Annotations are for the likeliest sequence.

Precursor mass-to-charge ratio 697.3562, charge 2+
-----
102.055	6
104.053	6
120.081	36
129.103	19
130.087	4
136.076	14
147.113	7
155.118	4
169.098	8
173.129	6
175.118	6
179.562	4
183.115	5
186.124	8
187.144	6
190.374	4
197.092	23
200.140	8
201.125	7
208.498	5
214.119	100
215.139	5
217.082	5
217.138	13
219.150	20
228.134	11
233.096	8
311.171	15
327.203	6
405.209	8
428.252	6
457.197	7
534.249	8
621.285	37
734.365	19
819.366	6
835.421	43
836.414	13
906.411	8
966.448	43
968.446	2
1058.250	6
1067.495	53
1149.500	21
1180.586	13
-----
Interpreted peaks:
214.12 → b2
1067.50 → y9
966.45 → y8
835.42 → y7
621.29 → y5
197.09 → b2-NH3
734.37 → y6
1180.59 → y10
228.13 → internal-NL
186.12 → a2
200.14 → internal-NL-CO
534.25 → y4
405.21 → y3
233.10 → internal-TM
201.13 → internal-LS
173.13 → internal-LS-CO
428.25 → b4
102.06 → immonium E
187.14 → internal-LT-CO
327.20 → b3
104.05 → immonium M
217.08 → internal-SE
215.14 → internal-LT
Putative peptide: VNLTMTLSERTE
Reliability: almost certain, 99%
Calculated mass: 1392.6919 Da | Mass error: +4.3 ppm | Observed mass: 1392.698 Da | Order not fixed by the main ion series: V1-N2, R10-E12

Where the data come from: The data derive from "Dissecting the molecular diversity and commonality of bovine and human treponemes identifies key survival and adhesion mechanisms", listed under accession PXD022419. Conditions of this sample: material: cell pellet. The digestion used trypsin. Mass spectrometer used: Q Exactive.